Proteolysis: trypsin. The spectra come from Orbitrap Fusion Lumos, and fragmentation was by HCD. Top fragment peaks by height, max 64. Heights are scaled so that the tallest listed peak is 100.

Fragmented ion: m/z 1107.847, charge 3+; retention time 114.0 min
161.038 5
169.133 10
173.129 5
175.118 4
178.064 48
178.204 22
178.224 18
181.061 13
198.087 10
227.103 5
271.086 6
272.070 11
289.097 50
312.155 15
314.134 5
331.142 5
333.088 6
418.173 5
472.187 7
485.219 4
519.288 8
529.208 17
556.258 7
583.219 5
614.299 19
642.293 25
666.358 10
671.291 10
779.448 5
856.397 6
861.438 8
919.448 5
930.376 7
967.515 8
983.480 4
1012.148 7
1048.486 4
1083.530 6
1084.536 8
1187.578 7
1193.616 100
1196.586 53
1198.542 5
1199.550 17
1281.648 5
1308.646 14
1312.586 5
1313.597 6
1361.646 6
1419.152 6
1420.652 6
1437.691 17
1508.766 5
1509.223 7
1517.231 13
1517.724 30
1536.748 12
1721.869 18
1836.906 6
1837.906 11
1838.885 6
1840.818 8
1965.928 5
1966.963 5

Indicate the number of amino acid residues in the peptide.
Number of residues: 30.

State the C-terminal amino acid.
Arginine, R.

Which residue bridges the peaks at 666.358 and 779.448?
A gap of 113.090 fits leucine or isoleucine (L/I), residue mass 113.084.

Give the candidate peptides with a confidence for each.
- C(cam)QPVDC(cam)GIPESIEN(deam)GKVEDPESTLFGSVTR: near certain

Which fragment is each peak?
175.118 -> y1, 227.103 -> int. PE, 271.086 -> b2-H2O, 272.070 -> b2-NH3, 289.097 -> b2, 312.155 -> int. PVD, 314.134 -> int. PES, 331.142 -> int. C(cam)GI, 333.088 -> int. DC(cam)G, 472.187 -> int. PVDC(cam), 485.219 -> b4, 519.288 -> y5, 529.208 -> int. PVDC(cam)G, 556.258 -> int. PESIE, 583.219 -> b5-NH3, 642.293 -> int. PVDC(cam)GI, 666.358 -> y6, 671.291 -> int. PESIEN(deam), 779.448 -> y7, 861.438 -> y16²⁺, 930.376 -> b8, 967.515 -> y9, 983.480 -> y18²⁺, 1083.530 -> y20²⁺, 1187.578 -> y22-H2O²⁺, 1193.616 -> y11, 1196.586 -> y22²⁺, 1281.648 -> y24²⁺, 1308.646 -> y12, 1361.646 -> y25²⁺, 1419.152 -> y26²⁺, 1420.652 -> y13-NH3, 1437.691 -> y13, 1517.231 -> y28²⁺, 1517.724 -> y28²⁺ isotope, 1536.748 -> y14, 1721.869 -> y16, 1836.906 -> y17, 1837.906 -> y17 isotope, 1965.928 -> y18